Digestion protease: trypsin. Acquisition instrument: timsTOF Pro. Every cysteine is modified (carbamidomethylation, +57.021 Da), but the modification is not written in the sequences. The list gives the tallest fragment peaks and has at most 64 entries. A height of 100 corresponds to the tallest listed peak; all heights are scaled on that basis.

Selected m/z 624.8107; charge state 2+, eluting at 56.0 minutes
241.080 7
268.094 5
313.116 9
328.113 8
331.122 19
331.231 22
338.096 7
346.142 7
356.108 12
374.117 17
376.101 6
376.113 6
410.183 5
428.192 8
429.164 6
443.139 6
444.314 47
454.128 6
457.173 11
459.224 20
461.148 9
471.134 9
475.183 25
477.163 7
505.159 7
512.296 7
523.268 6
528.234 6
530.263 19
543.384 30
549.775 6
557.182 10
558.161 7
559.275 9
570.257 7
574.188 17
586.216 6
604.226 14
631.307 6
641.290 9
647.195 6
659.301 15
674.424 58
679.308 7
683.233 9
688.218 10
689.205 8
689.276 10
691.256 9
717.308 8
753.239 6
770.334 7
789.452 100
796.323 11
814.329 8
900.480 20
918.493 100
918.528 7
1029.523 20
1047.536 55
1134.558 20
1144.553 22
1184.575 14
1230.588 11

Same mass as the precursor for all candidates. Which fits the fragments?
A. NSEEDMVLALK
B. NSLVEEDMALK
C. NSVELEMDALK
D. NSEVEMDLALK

Candidate A. Matched b and y ions stand at 9 for A, 3 for B, 3 for C and 6 for D.

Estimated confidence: 99%
Identified fragments:
- 918.493: y8
- 789.452: y7
- 674.424: y6
- 1047.536: y9
- 444.314: y4
- 543.384: y5
- 475.183: internal-EDMV
- 331.231: y3
- 900.480: y8-H2O
- 459.224: internal-DMVL
- 1134.558: y10
- 1029.523: y9-H2O
- 331.122: b3
- 374.117: internal-EED
- 356.108: internal-EED-H2O
- 557.182: b5-H2O
- 688.218: b6-H2O
- 559.275: y10-NH3^2
- 313.116: b3-H2O
- 461.148: internal-SEED
- 689.205: b6-NH3
- 505.159: internal-EEDM
- 558.161: b5-NH3
- 346.142: internal-DMV
- 376.113: internal-EDM
- 443.139: b4-NH3